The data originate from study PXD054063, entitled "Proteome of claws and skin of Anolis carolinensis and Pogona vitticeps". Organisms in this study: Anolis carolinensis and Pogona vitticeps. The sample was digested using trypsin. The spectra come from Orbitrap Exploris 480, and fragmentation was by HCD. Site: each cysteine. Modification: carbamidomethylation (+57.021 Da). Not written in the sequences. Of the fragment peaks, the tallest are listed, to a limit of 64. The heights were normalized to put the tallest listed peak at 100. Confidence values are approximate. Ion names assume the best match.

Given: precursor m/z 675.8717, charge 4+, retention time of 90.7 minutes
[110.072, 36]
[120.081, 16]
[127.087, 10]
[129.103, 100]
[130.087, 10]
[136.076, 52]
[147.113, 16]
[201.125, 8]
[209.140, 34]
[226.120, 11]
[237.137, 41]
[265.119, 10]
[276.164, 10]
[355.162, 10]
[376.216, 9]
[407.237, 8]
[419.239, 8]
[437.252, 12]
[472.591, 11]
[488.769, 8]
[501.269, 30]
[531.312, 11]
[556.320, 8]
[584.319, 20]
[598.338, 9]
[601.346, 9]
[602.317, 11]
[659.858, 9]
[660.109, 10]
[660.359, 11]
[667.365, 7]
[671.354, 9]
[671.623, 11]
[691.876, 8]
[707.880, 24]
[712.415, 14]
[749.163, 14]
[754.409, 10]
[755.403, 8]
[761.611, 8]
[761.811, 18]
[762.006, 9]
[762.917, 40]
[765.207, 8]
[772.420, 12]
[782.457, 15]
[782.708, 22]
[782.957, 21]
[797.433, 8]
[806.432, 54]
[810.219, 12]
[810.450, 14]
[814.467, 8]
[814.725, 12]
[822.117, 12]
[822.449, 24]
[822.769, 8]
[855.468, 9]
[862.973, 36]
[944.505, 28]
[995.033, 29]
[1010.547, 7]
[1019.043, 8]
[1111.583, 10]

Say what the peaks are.
immonium H = 110.072 | immonium F = 120.081 | y1-H2O = 129.103 | y1-NH3 = 130.087 | immonium Y = 136.076 | y1 = 147.113 | int(SI) = 201.125 | a2 = 209.140 | int(PQ) = 226.120 | b2 = 237.137 | int(TY) = 265.119 | int(PQE) = 355.162 | b7++ = 407.237 | b4-H2O = 419.239 | b4 = 437.252 | b8++ = 488.769 | y4 = 501.269 | b5 = 584.319 | y5 = 602.317 | b6 = 712.415 | y7-H2O = 754.409 | y19+++ = 755.403 | y13++ = 762.917 | y7 = 772.420 | y14-H2O++ = 797.433 | y14++ = 806.432 | y21+++ = 822.117 | y21+++ 13C = 822.449 | y15++ = 862.973 | y16++ = 944.505 | y17++ = 995.033

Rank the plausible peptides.
HVSIFKTYISPWERALGLTPQEK - 99%

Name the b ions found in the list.
b2, b4, b5, b6, b7 and b8.

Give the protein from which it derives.
Myozenin 1 (MYOZ1, H9GFT2, Anolis carolinensis), residues 187 to 209 (not unique: other genes encoding it, 1).